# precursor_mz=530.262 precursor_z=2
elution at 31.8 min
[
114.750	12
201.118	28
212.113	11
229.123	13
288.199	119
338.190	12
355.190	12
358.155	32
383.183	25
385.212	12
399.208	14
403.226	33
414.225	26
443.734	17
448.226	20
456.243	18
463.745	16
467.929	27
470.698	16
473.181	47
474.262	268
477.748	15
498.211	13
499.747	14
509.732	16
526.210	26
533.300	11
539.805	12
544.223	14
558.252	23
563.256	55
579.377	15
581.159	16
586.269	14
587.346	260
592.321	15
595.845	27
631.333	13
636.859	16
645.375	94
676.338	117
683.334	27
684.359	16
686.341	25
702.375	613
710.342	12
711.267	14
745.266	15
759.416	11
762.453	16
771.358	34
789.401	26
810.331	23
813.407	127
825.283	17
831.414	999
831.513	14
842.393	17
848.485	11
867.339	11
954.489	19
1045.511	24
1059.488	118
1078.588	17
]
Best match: DLEDIADLR
Probability: 99%
Also possible: none found
Mods: none
Formula: C44H74N12O18
Calculated mass: 1058.5244 Da
Matched intensity: 69%
Backbone bonds with an ion: 6 of 8
Protein's organism: Periconia digitata
Stretches of unproven order: D1-L2, L8-R9
Fragment annotation: 201.118 (a2), 229.123 (y4-17(2+)), 288.199 (y2), 358.155 (b3), 385.212 (y3-18), 403.226 (y3), 456.243 (y4-18), 463.745 (y8-18(2+)), 473.181 (b4), 474.262 (y4), 586.269 (b5), 587.346 (y5), 684.359 (y6-18), 702.375 (y6), 813.407 (y7-18), 831.414 (y7)

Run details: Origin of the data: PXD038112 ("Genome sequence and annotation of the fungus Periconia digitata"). Organism(s): Periconia digitata. Sample details: strain: Y3 (CNCM I-4278); material: mycelium. Digest: trypsin. Note that the instrument was timsTOF Pro.